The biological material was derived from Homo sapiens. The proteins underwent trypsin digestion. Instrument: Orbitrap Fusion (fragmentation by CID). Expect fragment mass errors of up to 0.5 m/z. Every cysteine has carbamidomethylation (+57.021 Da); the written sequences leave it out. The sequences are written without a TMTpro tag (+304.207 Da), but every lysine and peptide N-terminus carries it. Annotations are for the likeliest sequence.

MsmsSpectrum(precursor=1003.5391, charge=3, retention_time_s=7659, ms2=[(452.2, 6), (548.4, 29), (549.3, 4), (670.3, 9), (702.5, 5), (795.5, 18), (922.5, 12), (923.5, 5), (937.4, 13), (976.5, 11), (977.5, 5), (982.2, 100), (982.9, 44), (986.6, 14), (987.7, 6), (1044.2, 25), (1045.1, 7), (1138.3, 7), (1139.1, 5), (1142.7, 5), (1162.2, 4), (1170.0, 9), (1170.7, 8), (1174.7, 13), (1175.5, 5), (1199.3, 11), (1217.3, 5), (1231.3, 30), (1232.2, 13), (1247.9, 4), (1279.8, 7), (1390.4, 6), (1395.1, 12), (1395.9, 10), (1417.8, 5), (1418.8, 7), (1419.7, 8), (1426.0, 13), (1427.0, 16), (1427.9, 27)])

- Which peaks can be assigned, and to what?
  y2 = 548.4; y5 = 922.5; y10 = 1419.7; y16(2+) = 1170.0; b1 = 452.2; b3 = 670.3; b7(2+) = 702.5; b9(2+) = 795.5; b12(2+) = 937.4; b13(2+) = 986.6; b14(2+) = 1044.2; b16(2+) = 1174.7; b17(2+) = 1231.3; y2 M+1 = 549.3; y5 M+1 = 923.5

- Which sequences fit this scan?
  FSMPGFKGEGPEVDM(ox)NLPK - firm, 99%